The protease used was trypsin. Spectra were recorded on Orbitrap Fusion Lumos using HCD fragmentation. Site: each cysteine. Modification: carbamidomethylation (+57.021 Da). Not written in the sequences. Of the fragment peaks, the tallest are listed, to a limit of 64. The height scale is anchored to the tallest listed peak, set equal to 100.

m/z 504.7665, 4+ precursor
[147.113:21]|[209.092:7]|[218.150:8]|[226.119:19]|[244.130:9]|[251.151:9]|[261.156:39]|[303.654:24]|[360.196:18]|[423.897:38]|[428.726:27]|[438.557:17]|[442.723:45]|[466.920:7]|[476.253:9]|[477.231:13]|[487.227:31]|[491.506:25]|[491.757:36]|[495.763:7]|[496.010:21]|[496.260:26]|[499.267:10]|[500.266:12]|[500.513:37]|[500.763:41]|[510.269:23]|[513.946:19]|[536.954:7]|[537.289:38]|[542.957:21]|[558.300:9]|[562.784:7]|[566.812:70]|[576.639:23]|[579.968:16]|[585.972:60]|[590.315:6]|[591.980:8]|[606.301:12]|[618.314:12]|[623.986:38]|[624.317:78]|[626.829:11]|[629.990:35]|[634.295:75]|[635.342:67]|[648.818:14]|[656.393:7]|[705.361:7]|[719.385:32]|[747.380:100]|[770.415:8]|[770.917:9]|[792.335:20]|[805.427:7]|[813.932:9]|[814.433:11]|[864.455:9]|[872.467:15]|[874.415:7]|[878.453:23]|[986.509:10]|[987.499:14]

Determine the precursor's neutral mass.
2015.037 Da, where the mass equals 4 times (m/z − 1.00728).

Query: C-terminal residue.
Lysine (K)

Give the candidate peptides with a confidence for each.
SGRGEFLHLCRILSENK (near certain, 99%)

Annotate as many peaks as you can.
147.113 y1 | 261.156 y2 | 477.231 y4 | 590.315 y5 | 510.269 y8++ | 566.812 y9++ | 635.342 y10++ | 423.897 y10+++ | 487.227 b5 | 634.295 b6 | 747.380 b7 | 442.723 b8++ | 499.267 b9++ | 438.557 b11+++ | 476.253 b12+++ | 770.415 b13++ | 513.946 b13+++ | 813.932 b14++ | 542.957 b14+++ | 878.453 b15++ | 585.972 b15+++ | 623.986 b16+++ | 244.130 y2-NH3 | 558.300 y9-NH3++ | 626.829 y10-NH3++ | 648.818 b11-NH3++ | 705.361 b12-NH3++ | 606.301 a6 | 719.385 a7 | 500.266 p-H2O++++ | 500.513 p-NH3++++ | 251.151 int LH | 500.763 p-NH3++++ isotope | 624.317 b16+++ isotope | 770.917 b13++ isotope | 814.433 b14++ isotope

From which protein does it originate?
THO complex subunit 2 (THOC2, Q8NI27, Homo sapiens), residues 19 to 35; number of other genes with the same peptide: 1.